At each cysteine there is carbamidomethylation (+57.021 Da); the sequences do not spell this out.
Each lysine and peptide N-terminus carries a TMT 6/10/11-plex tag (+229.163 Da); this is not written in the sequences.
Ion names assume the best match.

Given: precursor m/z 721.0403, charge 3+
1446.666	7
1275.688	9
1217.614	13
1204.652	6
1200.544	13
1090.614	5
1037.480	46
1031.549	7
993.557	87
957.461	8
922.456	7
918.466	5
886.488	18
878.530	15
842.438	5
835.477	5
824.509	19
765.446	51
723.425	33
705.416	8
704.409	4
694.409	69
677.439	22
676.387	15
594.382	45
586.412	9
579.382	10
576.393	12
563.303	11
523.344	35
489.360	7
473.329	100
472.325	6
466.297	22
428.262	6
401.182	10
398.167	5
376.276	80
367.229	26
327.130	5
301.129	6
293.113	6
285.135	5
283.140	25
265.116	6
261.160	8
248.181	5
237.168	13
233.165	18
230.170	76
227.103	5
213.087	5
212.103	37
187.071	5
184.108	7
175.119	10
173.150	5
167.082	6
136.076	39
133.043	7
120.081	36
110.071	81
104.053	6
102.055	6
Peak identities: 376.276 = y1 +K, 489.360 = y2 +I, 576.393 = y3 +S, 677.439 = y4 +T, 824.509 = y5 +F, 563.303 = b3 +GFE, 676.387 = b4 +L, 922.456 = b6 +MD, 1037.480 = b7 +D, 1200.544 = b8 +Y, 102.055 = immonium E, 104.053 = immonium M, 110.071 = immonium H, 120.081 = immonium F, 136.076 = immonium Y, 230.170 = tag ion
Match: GFELMDDYHFTSIK
Conf.: very high, 99%
PTMs: only the fixed ones; Precursor mass error: +1.1 ppm; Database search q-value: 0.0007; Protein's organism: Homo sapiens; Precursor neutral mass: 2160.099 Da; Order not shown by the fragments: G1-E3, M5-D6

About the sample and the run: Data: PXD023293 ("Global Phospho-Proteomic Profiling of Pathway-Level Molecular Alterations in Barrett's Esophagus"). The analysed material came from Homo sapiens. The sample: material: esophageal biopsy; multiplexed: Barrett's esophagus, paired adjacent normal and non-Barrett's control biopsies. Proteins were proteolysed with trypsin. The spectra were recorded on Q Exactive HF-X. Where isotope peaks gave a fragment's charge, it was converted to its singly charged m/z.